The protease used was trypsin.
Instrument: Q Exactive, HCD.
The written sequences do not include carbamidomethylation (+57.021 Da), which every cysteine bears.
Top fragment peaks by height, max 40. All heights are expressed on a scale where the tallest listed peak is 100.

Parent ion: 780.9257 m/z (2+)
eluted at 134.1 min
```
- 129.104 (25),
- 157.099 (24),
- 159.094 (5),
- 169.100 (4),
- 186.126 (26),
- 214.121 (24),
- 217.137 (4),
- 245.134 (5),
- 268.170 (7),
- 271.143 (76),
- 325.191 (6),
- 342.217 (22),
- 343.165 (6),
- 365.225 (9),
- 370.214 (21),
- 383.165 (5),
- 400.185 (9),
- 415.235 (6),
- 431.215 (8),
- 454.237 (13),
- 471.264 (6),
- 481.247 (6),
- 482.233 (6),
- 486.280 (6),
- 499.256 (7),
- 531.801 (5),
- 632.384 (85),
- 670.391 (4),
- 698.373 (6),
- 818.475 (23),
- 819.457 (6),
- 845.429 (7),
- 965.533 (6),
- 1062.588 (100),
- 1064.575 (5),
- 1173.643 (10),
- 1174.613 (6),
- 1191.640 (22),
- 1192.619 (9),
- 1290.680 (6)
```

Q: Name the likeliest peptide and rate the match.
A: GVNVEPFWPGLFAK
Probability correct: 0.99

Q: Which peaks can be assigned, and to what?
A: 129.10 is a2+, 157.10 is b2+, 159.09 is imm W, 186.13 is int VN-CO, 214.12 is int VN, 217.14 is int PF-CO, 245.13 is int PF, 268.17 is int PGL, 271.14 is b3+, 342.22 is a4+, 343.17 is int NVE, 365.23 is y3+, 370.21 is b4+, 415.24 is int PGLF, 431.22 is int PFW, 471.26 is a5+, 481.25 is b5-H2O+, 482.23 is b5-NH3+, 486.28 is int PGLFA, 499.26 is b5+, 531.80 is y9++, 632.38 is y6+, 698.37 is int PFWPGL, 818.48 is y7+, 965.53 is y8+, 1062.59 is y9+, 1174.61 is y10-NH3+, 1191.64 is y10+

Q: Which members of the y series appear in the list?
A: y3, y6, y7, y8, y9 and y10.

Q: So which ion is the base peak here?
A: m/z 1062.588 corresponds to y9+, i.e. the last 9 residues (PFWPGLFAK), charge 1+.

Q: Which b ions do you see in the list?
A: b2, b3, b4 and b5.

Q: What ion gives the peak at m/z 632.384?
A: m/z 632.384 is assigned as y6+, that is, the last 6 residues (PGLFAK), charge 1+.